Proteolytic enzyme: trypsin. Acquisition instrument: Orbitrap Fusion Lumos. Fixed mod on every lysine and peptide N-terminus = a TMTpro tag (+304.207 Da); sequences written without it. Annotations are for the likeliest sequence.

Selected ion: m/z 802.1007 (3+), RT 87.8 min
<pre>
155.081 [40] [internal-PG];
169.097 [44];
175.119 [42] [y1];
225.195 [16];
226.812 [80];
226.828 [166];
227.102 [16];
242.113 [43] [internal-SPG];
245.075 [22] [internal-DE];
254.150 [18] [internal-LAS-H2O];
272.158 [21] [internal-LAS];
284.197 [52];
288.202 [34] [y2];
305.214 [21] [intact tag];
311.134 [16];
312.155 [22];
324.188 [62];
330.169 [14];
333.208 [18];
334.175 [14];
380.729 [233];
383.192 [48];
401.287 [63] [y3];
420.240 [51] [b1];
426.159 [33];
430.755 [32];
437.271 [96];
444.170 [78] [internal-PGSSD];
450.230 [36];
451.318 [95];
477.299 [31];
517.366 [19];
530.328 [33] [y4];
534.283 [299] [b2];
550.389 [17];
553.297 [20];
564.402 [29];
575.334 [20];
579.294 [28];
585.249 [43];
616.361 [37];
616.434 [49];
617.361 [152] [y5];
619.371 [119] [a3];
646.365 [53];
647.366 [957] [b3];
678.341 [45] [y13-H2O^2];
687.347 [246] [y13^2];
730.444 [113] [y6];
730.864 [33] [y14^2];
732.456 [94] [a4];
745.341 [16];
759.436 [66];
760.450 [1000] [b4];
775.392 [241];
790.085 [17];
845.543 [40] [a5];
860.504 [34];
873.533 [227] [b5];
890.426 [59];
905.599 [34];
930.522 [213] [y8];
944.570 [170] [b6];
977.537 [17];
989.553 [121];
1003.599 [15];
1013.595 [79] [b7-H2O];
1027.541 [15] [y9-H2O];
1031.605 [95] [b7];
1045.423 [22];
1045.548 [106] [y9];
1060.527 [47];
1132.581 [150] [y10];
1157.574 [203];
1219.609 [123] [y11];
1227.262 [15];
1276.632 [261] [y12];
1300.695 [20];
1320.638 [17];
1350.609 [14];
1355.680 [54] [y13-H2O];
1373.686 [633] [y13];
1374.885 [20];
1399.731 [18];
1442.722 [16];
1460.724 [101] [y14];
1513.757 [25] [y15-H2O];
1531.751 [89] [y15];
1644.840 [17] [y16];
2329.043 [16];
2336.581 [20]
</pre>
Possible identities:
  DNLLLASPGSSDEALSEILR (0.99)
Mods: only the fixed ones | Theoretical neutral mass: 2403.2818 Da | Precursor mass error: -0.6 ppm | Share of listed intensity explained: 70% | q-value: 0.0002 | Neutral mass: 2403.280 Da | Order not fixed by the main ion series: E13-A14